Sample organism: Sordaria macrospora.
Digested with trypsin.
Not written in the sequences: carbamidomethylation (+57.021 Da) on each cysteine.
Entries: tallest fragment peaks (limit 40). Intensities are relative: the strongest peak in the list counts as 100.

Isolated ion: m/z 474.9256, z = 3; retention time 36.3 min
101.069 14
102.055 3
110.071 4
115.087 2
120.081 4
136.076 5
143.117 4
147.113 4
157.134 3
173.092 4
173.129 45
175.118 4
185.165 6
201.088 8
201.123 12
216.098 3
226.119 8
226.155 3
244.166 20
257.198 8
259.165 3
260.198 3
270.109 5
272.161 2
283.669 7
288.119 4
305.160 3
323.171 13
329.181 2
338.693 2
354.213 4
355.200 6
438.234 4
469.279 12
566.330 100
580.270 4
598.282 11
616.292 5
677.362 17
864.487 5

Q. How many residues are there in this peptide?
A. 14 amino acid residues.

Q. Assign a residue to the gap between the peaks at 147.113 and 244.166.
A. Gap 97.053: proline (P), residue mass 97.053.

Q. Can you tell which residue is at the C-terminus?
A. Lysine (K).

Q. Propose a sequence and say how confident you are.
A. SIAESAGLQPPQPK - 99%

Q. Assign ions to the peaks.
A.
102.055 immonium E
147.113 y1
173.092 int(AE-CO)
173.129 a2
201.088 int(AE)
201.123 b2
216.098 int(SAG)
226.119 int(QP)
226.155 y2-H2O
244.166 y2
270.109 int(AES-H2O)
272.161 b3
283.669 y5^2
288.119 int(AES)
323.171 int(QPP)
329.181 int(SAGL)
354.213 y3-H2O
355.200 y3-NH3
469.279 y4
566.330 y5
598.282 b7-H2O
616.292 b7
677.362 y6-NH3
864.487 y8

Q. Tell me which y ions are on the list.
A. y1, y2, y4, y5 and y8.

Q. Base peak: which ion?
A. The ion at m/z 566.330 is y5, corresponding to the last 5 residues (PPQPK), charge 1+.

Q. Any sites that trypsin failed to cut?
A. Count: 0.

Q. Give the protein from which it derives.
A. BHLH domain-containing protein (SMACR_01954, A0A8S8ZGN2), residues 284 to 297.